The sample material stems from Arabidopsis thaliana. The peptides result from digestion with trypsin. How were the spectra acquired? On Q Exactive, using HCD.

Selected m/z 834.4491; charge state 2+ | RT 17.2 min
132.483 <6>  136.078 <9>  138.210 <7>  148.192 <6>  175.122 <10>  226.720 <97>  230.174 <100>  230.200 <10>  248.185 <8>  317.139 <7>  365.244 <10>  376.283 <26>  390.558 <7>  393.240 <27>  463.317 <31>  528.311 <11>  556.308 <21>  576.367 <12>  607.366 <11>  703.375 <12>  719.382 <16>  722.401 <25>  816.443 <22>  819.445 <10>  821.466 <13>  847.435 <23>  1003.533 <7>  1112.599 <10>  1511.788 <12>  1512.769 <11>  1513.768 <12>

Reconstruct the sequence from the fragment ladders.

In neutral form, the 2+ precursor at m/z 834.4491 has a mass of 1666.884 Da.

Take water plus a proton (19.018) as the start and read the y series from the C-terminus:
y1 376.283: +357.265 = K(+229.16)
y2 463.317: +87.034 = S
y? 722.401: +259.084 = maybe C(+57.02) + V, or M + Q; order not shown
y? 821.466: +99.065 = V
y? 1112.599: +291.133 = maybe Q + Y; order not shown
Last y ion to MH+: 555.29 = a gap consistent with Y + Y, after taking off the terminal +229.16

Stepping through the b ions from the N-terminus, beginning from a proton (1.007):
b1 393.240: +392.233 = Y with the terminal +229.16
b2 556.308: +163.068 = Y
b3 719.382: +163.074 = Y
b4 847.435: +128.053 = Q
b? 1003.533: +156.098 = maybe R, or G + V; order not shown

Given the precursor mass, the b ion at 1003.533 and the y ion at 722.401 break bonds that are 57.04 apart: G
Given the precursor mass, the b ion at 1003.533 and the y ion at 463.317 break bonds that are 202.05 apart: maybe D + S; order not shown

These singly charged ions give only part of the sequence: [+229.1629]-YYYQVG[202.05]SK[+229.1629].

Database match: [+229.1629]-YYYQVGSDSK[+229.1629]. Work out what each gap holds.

202.05 Da is SD, whose residues add up to 202.059.
Whole peptide: calculated 1666.861 Da, measured 1666.884.

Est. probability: 0.99
Fragment ions: 136.078 [immonium Y], 230.174 [cleaved tag], 365.244 [a1], 376.283 [y1], 393.240 [b1], 463.317 [y2], 528.311 [a2], 556.308 [b2], 719.382 [b3], 722.401 [y5], 819.445 [a4], 821.466 [y6], 847.435 [b4], 1003.533 [b6], 1112.599 [y8]